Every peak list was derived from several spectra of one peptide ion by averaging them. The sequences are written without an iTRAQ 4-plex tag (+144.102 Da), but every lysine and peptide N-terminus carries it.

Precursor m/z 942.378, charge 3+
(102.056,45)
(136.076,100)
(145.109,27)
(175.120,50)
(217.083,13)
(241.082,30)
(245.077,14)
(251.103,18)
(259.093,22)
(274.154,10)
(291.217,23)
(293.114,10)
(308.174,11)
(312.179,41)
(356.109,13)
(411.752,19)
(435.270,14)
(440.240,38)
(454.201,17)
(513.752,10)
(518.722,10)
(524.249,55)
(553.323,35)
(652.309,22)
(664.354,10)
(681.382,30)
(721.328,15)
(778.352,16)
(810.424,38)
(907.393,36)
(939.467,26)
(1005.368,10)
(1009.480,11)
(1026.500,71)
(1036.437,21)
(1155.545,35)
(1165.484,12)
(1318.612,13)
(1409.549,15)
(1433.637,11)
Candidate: YTDQS(+79.97)GEEEEDYESEEQLQHR
Certainty: 0.99
Other contenders: none
Mods: phosphorylation on S5; Molecular formula: C110[13C]3H166N30[15N]O52P; Calculated monoisotopic mass: 2824.1107 Da; Share of listed intensity explained: 88%; Protein: Ubiquinone biosynthesis protein COQ9, mitochondrial (Coq9, Q8K1Z0)
Peaks accounted for: 136.076 Imm-Y | 1026.500 y8 | 524.249 b3 | 175.120 y1 | 102.056 Imm-E | 312.179 y2 | 810.424 y6 | 440.240 y3 | 907.393 b7-H3PO4 | 553.323 y4 | 1155.545 y9 | 681.382 y5 | 241.082 int(EE-H2O) | 145.109 cleaved tag | 939.467 y7 | 652.309 b4 | 259.093 int(EE) | 1036.437 b8-H3PO4 | 778.352 b6-H3PO4 | 1409.549 b11-H3PO4 | 721.328 b5-H3PO4 | 245.077 int(ED) | 1318.612 y10 | 217.083 int(TD) | 1165.484 b9-H3PO4 | 308.174 b1 | 1009.480 y8-NH3 | 1433.637 y11 | 1005.368 b7 | 293.114 int(YE) | 513.752 y8^2 | 664.354 y5-NH3

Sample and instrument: The sample is from Mus musculus. The fragments were produced by HCD.